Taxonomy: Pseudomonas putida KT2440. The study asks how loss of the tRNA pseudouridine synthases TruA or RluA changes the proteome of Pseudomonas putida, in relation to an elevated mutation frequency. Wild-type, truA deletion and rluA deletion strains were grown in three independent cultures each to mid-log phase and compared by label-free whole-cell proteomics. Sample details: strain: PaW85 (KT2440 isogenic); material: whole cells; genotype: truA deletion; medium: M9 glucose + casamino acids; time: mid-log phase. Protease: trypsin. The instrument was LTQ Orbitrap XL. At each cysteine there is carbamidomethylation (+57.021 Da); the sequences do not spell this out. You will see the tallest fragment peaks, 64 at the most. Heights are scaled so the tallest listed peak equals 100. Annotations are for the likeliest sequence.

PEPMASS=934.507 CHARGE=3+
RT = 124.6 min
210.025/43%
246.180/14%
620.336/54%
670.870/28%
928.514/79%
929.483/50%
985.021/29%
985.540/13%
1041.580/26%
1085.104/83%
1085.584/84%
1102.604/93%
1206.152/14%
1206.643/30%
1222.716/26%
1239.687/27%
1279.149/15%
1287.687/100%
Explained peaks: 246.180 [y2], 620.336 [y11^2], 670.870 [y12^2], 928.514 [precursor-H2O^3], 985.021 [y18^2], 1041.580 [y19^2], 1085.104 [y20^2], 1085.584 [y10-NH3], 1102.604 [y10], 1206.152 [y22^2], 1239.687 [y11], 1279.149 [y23-NH3^2], 1287.687 [y23^2]
Matches:
#1 KVYNQSLTATLIETHGEAKTEQIVK (strong)
Modified residues: none | Share of listed intensity explained: 80% | Bond coverage: 9 of 24 | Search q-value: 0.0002 | Protein match: Iron(III) iron ABC transporter, periplasmic iron-binding protein (fbpA, Q88CI5) | Position in protein: 162-186